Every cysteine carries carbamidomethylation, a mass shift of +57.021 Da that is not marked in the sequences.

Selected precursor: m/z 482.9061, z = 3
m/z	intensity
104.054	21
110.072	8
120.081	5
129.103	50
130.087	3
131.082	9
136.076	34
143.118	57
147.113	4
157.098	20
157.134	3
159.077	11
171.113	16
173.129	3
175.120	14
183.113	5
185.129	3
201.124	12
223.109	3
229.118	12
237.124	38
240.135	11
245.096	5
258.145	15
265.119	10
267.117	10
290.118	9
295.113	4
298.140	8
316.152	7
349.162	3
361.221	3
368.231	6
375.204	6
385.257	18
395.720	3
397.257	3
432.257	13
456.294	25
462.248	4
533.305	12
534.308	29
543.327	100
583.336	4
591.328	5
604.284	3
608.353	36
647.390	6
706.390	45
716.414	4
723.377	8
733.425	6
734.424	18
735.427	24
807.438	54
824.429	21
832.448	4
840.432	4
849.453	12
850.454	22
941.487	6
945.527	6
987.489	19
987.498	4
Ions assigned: 147.113: y1+, 397.257: y3+, 608.353: y5+, 723.377: y6+, 824.429: y7+, 987.489: y8+, 171.113: b2+, 258.145: b3+, 129.103: y1-H2O+, 130.087: y1-NH3+, 591.328: y5-NH3+, 240.135: b3-H2O+, 143.118: a2+, 290.118: internal SAM, 349.162: internal PNH, 462.248: internal PNHL, 104.054: imm M, 110.072: imm H, 136.076: imm Y
Suggested sequence: AVSAMYTDPNHLK (prob. 99%)
Modified residues: none
Share of listed intensity explained: 35%
Backbone bonds with an ion: 8 of 12
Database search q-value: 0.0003
Measured neutral mass: 1445.696 Da

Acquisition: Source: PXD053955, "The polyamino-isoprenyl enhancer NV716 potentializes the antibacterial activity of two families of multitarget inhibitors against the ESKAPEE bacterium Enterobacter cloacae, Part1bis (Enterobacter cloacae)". Sample: Enterobacter cloacae. Experimental condition: strain: ATCC 23355; material: cell lysate; extract: streptavidin enrichment of click-labelled proteins. Digestion enzyme: trypsin. The experiment used Q Exactive Plus as its mass spectrometer. Fragment m/z values are singly charged equivalents where a charge could be assigned, and as recorded otherwise.